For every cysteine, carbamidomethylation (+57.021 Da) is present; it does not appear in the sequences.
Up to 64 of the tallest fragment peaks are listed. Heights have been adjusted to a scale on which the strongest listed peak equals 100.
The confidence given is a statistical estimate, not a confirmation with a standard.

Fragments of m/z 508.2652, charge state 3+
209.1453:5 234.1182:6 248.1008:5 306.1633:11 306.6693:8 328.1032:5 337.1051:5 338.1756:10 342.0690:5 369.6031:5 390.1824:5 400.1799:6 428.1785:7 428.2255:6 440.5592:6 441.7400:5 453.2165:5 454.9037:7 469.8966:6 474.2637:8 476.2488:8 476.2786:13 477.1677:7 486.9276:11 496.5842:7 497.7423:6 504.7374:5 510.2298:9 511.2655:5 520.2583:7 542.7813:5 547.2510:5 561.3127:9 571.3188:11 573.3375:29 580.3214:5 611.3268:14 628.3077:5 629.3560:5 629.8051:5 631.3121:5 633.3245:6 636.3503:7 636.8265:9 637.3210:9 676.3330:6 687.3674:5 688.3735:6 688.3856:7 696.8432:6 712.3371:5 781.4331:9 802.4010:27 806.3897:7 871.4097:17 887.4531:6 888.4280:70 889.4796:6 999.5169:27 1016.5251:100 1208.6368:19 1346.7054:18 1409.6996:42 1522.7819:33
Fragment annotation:
  1409.6996 y12
  1522.7819 precursor
  1208.6368 y11-CH4SO
  611.3268 y5
  306.1633 y5 2+
  338.1756 b3
  636.8265 y11 2+
  781.4331 y7
  474.2637 y4
  696.8432 y12-NH3 2+
  511.2655 y9-NH3 2+
  628.3077 y11-NH3 2+
Rank 1: LHSM[Oxidation]KEGIHAQQK
Estimated confidence: firm, 98%
PTMs: oxidation on M4 | Calculated monoisotopic mass: 1521.7722 Da | Mass error: +1.0 ppm | Intensity explained: 23% | From protein: Alpha-S1-casein (CSN1S1, P02662) | Location: 135-147 | Precursor neutral mass: 1521.774 Da | Order taken from the database: M4-E6, G7-I8, A10-K13

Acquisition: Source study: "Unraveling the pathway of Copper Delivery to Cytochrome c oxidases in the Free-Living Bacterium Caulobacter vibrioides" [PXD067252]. The sample under study is from Caulobacter vibrioides NA1000. Conditions of this sample: strain: NA1000; material: whole cells. The proteins underwent trypsin digestion. The spectra were recorded on timsTOF Pro.